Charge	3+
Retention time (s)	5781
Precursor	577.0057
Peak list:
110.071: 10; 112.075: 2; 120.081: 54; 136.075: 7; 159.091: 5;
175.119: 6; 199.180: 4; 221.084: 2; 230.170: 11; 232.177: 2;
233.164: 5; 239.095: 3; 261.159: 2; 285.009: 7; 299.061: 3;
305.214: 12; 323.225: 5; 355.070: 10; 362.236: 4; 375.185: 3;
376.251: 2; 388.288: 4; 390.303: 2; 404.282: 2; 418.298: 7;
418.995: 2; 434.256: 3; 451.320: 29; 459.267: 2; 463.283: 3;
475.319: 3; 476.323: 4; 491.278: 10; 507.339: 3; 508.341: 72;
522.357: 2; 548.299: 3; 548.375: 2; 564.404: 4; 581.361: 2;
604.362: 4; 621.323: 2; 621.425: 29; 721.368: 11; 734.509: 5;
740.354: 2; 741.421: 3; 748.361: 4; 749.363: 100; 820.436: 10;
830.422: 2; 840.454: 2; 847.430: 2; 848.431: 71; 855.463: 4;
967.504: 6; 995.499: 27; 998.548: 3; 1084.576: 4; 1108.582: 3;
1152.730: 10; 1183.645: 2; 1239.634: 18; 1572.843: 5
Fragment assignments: [(451.320, "y1+"), (508.341, "y2+"), (621.425, "y3+"), (734.509, "y4+"), (362.236, "b1+"), (491.278, "b2+"), (749.363, "b4+"), (848.431, "b5+"), (995.499, "b6+"), (1108.582, "b7+"), (830.422, "b5-H2O+"), (463.283, "a2+"), (721.368, "a4+"), (820.436, "a5+"), (967.504, "a6+"), (233.164, "int FL-CO"), (261.159, "int FL"), (120.081, "Imm-F"), (305.214, "tag ion")]
Putative IDs:
1. (tmtpro)-GEEEVFLIGK(tmtpro): 99%
Intensity explained: 70%
Bond coverage: 8 of 9
Source protein: Nuclear factor of activated T-cells 5 (Nfat5, Q9WV30)
Location: 459-468
Protein's organism: Mus musculus
Neutral mass: 1727.995 Da
Order not fixed by the main ion series: none

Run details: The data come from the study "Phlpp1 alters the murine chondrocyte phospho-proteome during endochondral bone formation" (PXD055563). Source organism: Mus musculus. Sample details: material: chondrocytes; extract: total protein (unenriched); fraction: 12. Enzymatic digestion was performed using trypsin. The spectra were recorded on Orbitrap Fusion Lumos.